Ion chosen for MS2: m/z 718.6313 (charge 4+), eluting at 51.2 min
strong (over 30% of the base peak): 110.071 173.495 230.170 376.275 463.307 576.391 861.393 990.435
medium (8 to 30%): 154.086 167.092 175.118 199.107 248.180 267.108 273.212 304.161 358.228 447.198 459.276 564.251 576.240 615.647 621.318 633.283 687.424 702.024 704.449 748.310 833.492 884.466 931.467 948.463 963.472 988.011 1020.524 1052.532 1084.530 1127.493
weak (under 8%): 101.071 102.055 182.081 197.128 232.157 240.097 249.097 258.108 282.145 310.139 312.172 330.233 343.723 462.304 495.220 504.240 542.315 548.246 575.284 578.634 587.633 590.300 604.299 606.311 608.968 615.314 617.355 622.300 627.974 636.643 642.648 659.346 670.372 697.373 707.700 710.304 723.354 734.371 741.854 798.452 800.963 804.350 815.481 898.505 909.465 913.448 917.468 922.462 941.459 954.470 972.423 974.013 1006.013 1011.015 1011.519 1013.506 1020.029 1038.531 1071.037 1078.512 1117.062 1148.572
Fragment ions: 101.071 = imm. Q, 102.055 = imm. E, 110.071 = imm. H, 230.170 = cleaved tag, 232.157 = y2++, 330.233 = a1, 343.723 = y4-H2O++, 358.228 = b1, 376.275 = y1, 459.276 = b2, 463.307 = y2, 542.315 = b3-CH4SO, 575.284 = b12+++, 576.391 = y3, 606.311 = b3, 608.968 = b13+++, 642.648 = b14+++, 670.372 = b4-CH4SO, 687.424 = y4-NH3, 704.449 = y4, 723.354 = b16+++, 734.371 = b4, 800.963 = y12++, 815.481 = y5-H2O, 833.492 = y5, 884.466 = b6-CH4SO, 948.463 = b6, 954.470 = b14-H2O++, 963.472 = b14++, 1011.015 = b15-H2O++, 1011.519 = b15-H2O++ 13C, 1013.506 = b7-CH4SO, 1084.530 = b16++, 1148.572 = b17++
Plausible peptides:
1. (+229.16)-QTM(+15.99)QVDEH(+57.02)ARPQTTLEQLSK(+229.16), favoured
Neutral mass: 2870.496 Da

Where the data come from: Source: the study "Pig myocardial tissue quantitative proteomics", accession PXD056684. Species of origin: Sus scrofa domesticus. Sample conditions: strain: Large White; material: myocardial tissue. The protease used was trypsin. Instrument: Orbitrap Fusion, HCD.